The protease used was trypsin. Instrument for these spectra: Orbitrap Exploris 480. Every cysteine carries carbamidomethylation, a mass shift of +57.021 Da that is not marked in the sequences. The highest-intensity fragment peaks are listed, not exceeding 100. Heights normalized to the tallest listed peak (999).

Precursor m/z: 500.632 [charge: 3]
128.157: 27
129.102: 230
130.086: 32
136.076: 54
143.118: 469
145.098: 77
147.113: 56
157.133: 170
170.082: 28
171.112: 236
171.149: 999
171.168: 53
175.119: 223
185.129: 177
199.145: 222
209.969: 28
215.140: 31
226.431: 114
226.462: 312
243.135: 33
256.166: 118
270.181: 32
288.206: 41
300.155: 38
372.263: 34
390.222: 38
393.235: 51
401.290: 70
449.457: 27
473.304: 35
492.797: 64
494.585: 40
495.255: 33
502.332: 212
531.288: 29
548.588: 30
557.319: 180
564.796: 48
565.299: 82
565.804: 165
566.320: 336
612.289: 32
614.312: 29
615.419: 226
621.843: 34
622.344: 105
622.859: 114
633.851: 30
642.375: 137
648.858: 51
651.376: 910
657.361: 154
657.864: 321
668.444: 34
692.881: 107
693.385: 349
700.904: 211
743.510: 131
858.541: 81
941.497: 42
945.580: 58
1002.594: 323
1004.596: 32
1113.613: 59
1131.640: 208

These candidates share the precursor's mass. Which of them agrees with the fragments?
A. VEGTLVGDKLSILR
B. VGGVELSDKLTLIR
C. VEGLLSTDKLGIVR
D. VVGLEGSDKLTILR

Pick D, VVGLEGSDKLTILR.

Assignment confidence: 99%
Ions assigned: int(GL-CO) (143.118), int(GL) (171.112), a2 (171.149), y1 (175.119), b2 (199.145), int(LT) (215.140), int(LE) (243.135), b3 (256.166), int(VGL) (270.181), y2 (288.206), int(GLE) (300.155), y6++ (372.263), y3 (401.290), y9-H2O++ (492.797), y4 (502.332), y10-H2O++ (557.319), y10++ (566.320), y5 (615.419), y11++ (622.859), y12-H2O++ (642.375), y12++ (651.376), y13++ (700.904), y6 (743.510), y7 (858.541), y8 (945.580), y9 (1002.594), y10-H2O (1113.613), y10 (1131.640)